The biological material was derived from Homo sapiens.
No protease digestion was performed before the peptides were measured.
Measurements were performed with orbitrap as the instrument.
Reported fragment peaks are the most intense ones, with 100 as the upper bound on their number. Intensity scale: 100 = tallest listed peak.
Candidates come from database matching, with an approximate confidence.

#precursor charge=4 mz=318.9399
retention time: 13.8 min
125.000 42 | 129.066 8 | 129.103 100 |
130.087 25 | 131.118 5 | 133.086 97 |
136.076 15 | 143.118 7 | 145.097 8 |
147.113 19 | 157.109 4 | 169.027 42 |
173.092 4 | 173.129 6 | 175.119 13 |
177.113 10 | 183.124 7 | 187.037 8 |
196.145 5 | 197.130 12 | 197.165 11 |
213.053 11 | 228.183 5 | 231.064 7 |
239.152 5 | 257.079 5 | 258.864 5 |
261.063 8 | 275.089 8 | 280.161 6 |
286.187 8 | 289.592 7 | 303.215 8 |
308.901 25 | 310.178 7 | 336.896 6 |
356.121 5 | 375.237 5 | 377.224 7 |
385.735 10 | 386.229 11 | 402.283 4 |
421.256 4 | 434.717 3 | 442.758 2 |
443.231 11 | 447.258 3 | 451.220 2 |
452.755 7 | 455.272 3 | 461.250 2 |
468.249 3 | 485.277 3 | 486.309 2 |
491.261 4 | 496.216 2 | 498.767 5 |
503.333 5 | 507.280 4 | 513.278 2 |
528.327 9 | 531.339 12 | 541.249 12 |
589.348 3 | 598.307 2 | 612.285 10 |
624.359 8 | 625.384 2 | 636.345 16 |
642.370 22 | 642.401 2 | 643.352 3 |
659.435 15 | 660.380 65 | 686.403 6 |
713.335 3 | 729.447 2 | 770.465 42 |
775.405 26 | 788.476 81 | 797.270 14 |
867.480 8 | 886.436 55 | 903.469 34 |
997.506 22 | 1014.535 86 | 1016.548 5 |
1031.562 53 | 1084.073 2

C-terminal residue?
Lysine, symbol K.

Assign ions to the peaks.
mz,ion
147.113,y1+
303.215,y2+
402.283,y3+
503.333,y4+
659.435,y5+
788.476,y6+
1031.562,y8+
485.277,b4+
129.103,y1-H2O+
130.087,y1-NH3+
286.187,y2-NH3+
486.309,y4-NH3+
642.401,y5-NH3+
770.465,y6-H2O+
385.735,y6-H2O++
386.229,y6-NH3++
1014.535,y8-NH3+
507.280,y8-H2O++
177.113,b3-NH3++
468.249,b4-NH3+

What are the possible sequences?
KLQDERTVRK
Confidence in the match: 0.99
Next best: none

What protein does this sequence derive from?
Proteasome subunit alpha-type 8 (PSMA8, Q8TAA3), residues 54 to 63; the same sequence is also encoded elsewhere (other genes: 1).

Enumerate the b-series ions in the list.
b4.